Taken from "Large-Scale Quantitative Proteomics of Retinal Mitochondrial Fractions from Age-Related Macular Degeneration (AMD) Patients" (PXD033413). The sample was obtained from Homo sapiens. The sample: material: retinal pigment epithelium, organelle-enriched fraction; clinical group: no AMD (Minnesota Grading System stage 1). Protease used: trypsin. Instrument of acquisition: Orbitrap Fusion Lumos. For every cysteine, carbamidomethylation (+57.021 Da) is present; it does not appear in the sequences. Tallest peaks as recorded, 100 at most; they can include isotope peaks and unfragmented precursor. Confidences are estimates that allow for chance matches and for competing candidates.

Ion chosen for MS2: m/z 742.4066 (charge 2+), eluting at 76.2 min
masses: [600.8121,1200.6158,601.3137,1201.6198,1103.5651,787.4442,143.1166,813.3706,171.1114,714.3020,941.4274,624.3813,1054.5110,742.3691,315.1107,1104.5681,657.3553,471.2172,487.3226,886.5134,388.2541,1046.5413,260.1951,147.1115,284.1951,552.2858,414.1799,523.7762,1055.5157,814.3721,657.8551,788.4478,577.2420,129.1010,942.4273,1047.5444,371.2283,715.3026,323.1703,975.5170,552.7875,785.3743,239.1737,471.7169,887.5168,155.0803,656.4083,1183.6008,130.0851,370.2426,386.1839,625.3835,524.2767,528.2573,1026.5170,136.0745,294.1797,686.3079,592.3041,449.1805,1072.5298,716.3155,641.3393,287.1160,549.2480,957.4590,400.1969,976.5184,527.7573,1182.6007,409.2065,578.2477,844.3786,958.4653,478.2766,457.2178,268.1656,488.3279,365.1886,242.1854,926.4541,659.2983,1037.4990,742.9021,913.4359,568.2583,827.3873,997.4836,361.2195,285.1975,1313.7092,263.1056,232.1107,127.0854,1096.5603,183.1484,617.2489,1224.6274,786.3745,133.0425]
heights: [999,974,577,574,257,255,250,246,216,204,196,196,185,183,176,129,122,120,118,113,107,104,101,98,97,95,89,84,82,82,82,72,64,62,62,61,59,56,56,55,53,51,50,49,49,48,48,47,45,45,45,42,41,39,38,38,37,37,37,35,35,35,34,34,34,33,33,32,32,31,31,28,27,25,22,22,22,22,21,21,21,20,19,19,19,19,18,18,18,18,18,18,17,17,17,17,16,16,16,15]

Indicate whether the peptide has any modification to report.
No, none.

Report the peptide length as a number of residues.
13 residues long.

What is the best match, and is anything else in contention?
GLLPGCVYHVQLK (prob. 0.99)

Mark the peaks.
mz,ion
147.11,y1+ +K
260.20,y2+ +L
388.25,y3+ +Q
487.32,y4+ +V
624.38,y5+ +H
787.44,y6+ +Y
886.51,y7+ +V
1046.54,y8+ +C
523.78,y8++
1103.57,y9+ +G
552.29,y9++
1200.62,y10+ +P
600.81,y10++
1313.71,y11+ +L
657.36,y11++
171.11,b2+ +GL
284.20,b3+ +L
997.48,b9+
1096.56,b10+ +V
1224.63,b11+ +Q
129.10,y1-H2O+
130.09,y1-NH3+
242.19,y2-H2O+
370.24,y3-H2O+
371.23,y3-NH3+
1183.60,y10-NH3+
592.30,y10-NH3++
143.12,a2+
127.09,int(PG-CO)
155.08,int(PG)
268.17,int(LPG)
315.11,int(PGC)
400.20,int(VYH)
414.18,int(PGCV)
478.28,int(HVQL)
528.26,int(YHVQ)
577.24,int(PGCVY)
714.30,int(PGCVYH)
133.04,C(cam) immonium
136.07,Y immonium
285.20,b3+ isotope
488.33,y4+ isotope
524.28,y8++ isotope
552.79,y9++ isotope
578.25,int(PGCVY) isotope
601.31,y10++ isotope
625.38,y5+ isotope
657.86,y11++ isotope
715.30,int(PGCVYH) isotope
788.45,y6+ isotope
887.52,y7+ isotope
1047.54,y8+ isotope
1104.57,y9+ isotope
1201.62,y10+ isotope

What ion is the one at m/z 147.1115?
m/z 147.1115 represents y1+, namely the last residue (K), charge 1+.

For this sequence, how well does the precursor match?
Calculation gives m/z 742.4081, hence an error of -2.1 ppm.